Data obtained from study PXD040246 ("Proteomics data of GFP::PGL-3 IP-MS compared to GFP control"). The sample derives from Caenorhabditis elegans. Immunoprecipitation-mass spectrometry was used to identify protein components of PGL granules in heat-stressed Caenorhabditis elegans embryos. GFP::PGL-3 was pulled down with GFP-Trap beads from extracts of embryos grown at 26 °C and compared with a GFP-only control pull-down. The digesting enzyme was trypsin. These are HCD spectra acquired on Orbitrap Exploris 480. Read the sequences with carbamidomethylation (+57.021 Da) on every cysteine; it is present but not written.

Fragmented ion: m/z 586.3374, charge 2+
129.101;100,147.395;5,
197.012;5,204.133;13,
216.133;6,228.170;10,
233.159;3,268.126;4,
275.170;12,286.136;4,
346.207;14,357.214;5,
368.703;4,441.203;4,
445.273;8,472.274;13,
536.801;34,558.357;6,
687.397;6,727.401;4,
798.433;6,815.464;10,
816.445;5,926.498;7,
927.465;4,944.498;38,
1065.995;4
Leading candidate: VKEQELVAAGK (0.99)
Modified residues: none
Calculated monoisotopic mass: 1170.6608 Da
Error: -0.5 ppm
Protein: Ribosome-binding protein 1 (tcc-1, Q9GRZ9)
Position in protein: 259-269
Fragment ions: y1-H2O 129.101; y9 944.498; y10²⁺ 536.801; y4 346.207; y2 204.133; y3 275.170; b2 228.170; y8 815.464; y5 445.273; y9-H2O 926.498; y7 687.397; y6 558.357; y8-NH3 798.433; b3 357.214; b6 727.401; y9-NH3 927.465